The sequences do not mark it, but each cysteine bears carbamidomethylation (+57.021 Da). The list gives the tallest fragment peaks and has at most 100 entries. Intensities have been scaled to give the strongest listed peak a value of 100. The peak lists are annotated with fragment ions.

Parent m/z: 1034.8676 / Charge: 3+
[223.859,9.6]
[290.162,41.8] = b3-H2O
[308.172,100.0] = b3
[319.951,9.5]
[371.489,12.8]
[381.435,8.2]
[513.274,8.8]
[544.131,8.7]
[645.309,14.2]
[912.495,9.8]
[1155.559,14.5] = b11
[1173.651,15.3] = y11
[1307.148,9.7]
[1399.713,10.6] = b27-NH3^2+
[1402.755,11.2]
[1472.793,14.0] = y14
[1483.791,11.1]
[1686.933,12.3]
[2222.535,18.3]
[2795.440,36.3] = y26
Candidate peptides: {"GLHPSGYTDNIVYNVADLSGLDAKKDAIR": 0.60}
Neutral mass: 3101.581 Da

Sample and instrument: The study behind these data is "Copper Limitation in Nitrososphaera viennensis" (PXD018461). Organism of origin: Nitrososphaera viennensis EN76. Experimental condition: strain: EN76; material: cells; treatment: copper limitation (TETA chelator); time: 13 days; extract: TRIzol protein extract. Enzyme: trypsin. What were the spectra measured on? Q Exactive Plus. Charge deconvolution was applied to those fragments whose charge was readable.